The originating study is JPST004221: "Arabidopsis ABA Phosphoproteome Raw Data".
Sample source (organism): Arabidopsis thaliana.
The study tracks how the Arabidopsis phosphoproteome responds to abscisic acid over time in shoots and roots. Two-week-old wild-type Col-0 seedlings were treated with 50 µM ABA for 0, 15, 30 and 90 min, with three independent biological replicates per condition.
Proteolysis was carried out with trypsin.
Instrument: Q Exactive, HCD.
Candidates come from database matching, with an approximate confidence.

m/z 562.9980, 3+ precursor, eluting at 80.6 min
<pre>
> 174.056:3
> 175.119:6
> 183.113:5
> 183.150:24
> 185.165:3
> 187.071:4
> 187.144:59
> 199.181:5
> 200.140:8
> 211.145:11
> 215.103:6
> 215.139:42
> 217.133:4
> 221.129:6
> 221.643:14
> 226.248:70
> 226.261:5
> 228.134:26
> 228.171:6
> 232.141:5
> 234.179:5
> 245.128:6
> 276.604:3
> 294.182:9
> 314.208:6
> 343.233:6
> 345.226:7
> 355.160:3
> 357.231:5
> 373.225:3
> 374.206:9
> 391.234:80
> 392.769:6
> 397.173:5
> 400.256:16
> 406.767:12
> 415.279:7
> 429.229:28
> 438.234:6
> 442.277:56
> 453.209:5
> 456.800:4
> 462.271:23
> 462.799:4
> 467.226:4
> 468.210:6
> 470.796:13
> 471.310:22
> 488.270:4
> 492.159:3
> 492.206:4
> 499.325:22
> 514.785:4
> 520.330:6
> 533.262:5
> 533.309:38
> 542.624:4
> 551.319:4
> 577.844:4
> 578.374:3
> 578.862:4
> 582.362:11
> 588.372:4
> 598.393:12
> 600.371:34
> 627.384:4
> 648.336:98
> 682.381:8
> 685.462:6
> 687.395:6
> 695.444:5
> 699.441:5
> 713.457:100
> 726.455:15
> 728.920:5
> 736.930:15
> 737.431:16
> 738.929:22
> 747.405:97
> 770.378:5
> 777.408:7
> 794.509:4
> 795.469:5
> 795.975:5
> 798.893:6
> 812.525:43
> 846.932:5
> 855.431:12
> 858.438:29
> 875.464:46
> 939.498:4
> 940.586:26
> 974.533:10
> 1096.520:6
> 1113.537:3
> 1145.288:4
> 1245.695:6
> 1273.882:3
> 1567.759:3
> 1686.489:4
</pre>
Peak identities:
294.18 y2
391.23 y3
462.27 y4
533.31 y5
648.34 y6
747.41 y7
374.21 y7++
875.46 y8
438.23 y8++
974.53 y9
1245.70 y12
687.40 y13++
736.93 y14++
215.14 b2
314.21 b3
600.37 b6
713.46 b7
357.23 b7++
812.53 b8
406.77 b8++
940.59 b9
470.80 b9++
520.33 b10++
577.84 b11++
373.23 y3-H2O
858.44 y8-NH3
429.23 y8-H2O++
582.36 b6-H2O
695.44 b7-H2O
794.51 b8-H2O
187.14 a2
685.46 a7
187.07 DA internal
200.14 VQ-CO internal
215.10 VD internal
217.13 PF-CO internal
228.13 VQ internal
228.17 VK internal
245.13 PF internal
355.16 DAAP internal
400.26 KSAI internal
737.43 y14++ M+1
Peptide: TLVKSAIVQVDAAPFK (0.99)
Mods: none; Monoisotopic mass: 1685.9716 Da; Share of listed intensity explained: 66%; Precursor neutral mass: 1685.972 Da; Residues whose order the peaks leave open: T1-L2, S5-A6, F15-K16